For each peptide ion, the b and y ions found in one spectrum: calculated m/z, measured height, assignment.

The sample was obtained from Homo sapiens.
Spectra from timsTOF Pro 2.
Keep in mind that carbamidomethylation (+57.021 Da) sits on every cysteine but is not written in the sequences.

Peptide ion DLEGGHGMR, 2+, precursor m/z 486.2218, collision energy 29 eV
306.1594(82) y2+
363.1809(74) y3+
500.2398(71) y4+
557.2613(30) y5+
614.2827(100) y6+
743.3253(86) y7+
856.4094(54) y8+

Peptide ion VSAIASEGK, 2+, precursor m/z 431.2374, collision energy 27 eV
333.1768(78) y3+
420.2089(43) y4+
491.2460(39) y5+
604.3301(27) y6+
675.3672(27) y7+
762.3992(100) y8+

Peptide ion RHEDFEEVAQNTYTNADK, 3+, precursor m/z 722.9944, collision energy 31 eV
262.1397(75) y2+
407.6776(64) b6++
447.2198(73) y4+
472.1989(75) b7++
521.7331(76) b8++
527.7437(77) y9++
538.2368(46) b4+
548.2675(40) y5+
557.2516(47) b9++
612.7964(97) y11++
621.2809(100) b10++
685.3052(43) b5+
711.3308(50) y6+
728.8262(41) b12++
812.3785(49) y7+
814.3478(78) b6+
926.4214(51) y8+
943.3904(81) b7+
953.4218(66) b16++
1042.4589(6) b8+
1054.4800(57) y9+
1113.4960(37) b9+
1125.5171(31) y10+

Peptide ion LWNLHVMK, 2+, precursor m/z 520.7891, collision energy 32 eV
377.2217(51) y3+
414.2136(53) b3+
514.2806(78) y4+
627.3647(56) y5+
664.3566(44) b5+
741.4076(100) y6+
763.4250(49) b6+
894.4655(35) b7+
927.4869(55) y7+

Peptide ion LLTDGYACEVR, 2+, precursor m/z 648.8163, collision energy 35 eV
328.2231(42) b3+
403.2299(49) y3+
563.2606(57) y4+
634.2977(84) y5+
797.3610(68) y6+
854.3825(100) y7+
969.4095(50) y8+
1070.4572(50) y9+
1122.5135(45) b10+
1183.5413(69) y10+

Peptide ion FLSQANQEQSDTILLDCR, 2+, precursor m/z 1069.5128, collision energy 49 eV
261.1598(92) b2+
335.1496(53) y2+
450.1765(73) y3+
547.2875(80) b5+
676.3447(100) y5+
1092.5354(70) y9+

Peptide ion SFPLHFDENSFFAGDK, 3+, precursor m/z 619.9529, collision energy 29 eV
235.1077(6) b2+
262.1397(14) y2+
319.1612(15) y3+
342.6712(12) y6++
386.1872(11) y7++
390.1983(30) y4+
537.2667(67) y5+
565.2435(8) y10++
582.3035(6) b5+
587.7618(10) b10++
638.7776(9) y11++
684.3351(26) y6+
707.3071(40) y12++
729.3719(5) b6+
763.8492(10) y13++
771.3672(26) y7+
812.3755(100) y14++
844.3988(9) b7+
885.4101(9) y8+
885.9097(7) y15++
973.4414(8) b8+
1014.4527(11) y9+
1087.4844(4) b9+
1129.4796(6) y10+
1174.5164(7) b10+
1276.5481(13) y11+
1321.5847(5) b11+
1413.6069(7) y12+

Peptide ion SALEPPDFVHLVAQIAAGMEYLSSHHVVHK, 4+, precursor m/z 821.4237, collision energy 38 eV
284.1717(88) y2+
383.2401(96) y3+
401.2031(67) b4+
619.3674(53) y5+
756.4264(81) y6+
809.4354(77) b15++
833.4119(62) y15++
930.4904(100) y8+
1039.0360(88) y19++
1376.7208(44) b13+

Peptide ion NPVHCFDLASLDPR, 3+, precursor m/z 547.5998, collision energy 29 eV
272.1717(37) y2+
435.6818(73) b7++
448.2303(28) b4+
500.2827(77) y4+
571.2584(24) b10++
587.3148(100) y5+
658.3519(40) y6+
870.3563(76) b7+
886.4629(17) y8+
983.4404(44) b8+
1054.4774(42) b9+

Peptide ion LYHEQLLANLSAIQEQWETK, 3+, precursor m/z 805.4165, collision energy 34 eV
531.2667(49) y8++
563.2824(44) y4+
598.3271(29) b10++
641.8431(47) b11++
671.3148(26) b5+
677.3617(57) b12++
691.3409(38) y5+
759.3834(27) y13++
784.3988(33) b6+
820.3835(25) y6+
862.4543(28) b15++
897.4829(33) b7+
948.4421(30) y7+
968.5200(13) b8+
1061.5262(48) y8+
1082.5629(22) b9+
1084.0446(44) b18++
1132.5634(60) y9+
1134.5684(100) b19++
1195.6470(42) b10+
1219.5953(62) y10+
1282.6790(35) b11+
1353.7162(14) b12+

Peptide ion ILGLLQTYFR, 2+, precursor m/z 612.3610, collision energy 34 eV
284.1969(53) b3+
397.2809(4) b4+
485.2507(91) y3+
510.3650(37) b5+
586.2984(49) y4+
714.3569(96) y5+
827.4410(68) y6+
940.5251(16) y7+
997.5466(100) y8+
1110.6306(37) y9+

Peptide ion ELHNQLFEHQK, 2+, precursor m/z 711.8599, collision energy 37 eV
380.1928(51) b3+
412.2303(62) y3+
494.2358(53) b4+
622.2944(55) b5+
688.3413(51) y5+
735.3784(32) b6+
801.4254(79) y6+
882.4468(49) b7+
929.4839(29) y7+
1011.4894(30) b8+
1043.5269(100) y8+
1148.5483(13) b9+
1180.5858(26) y9+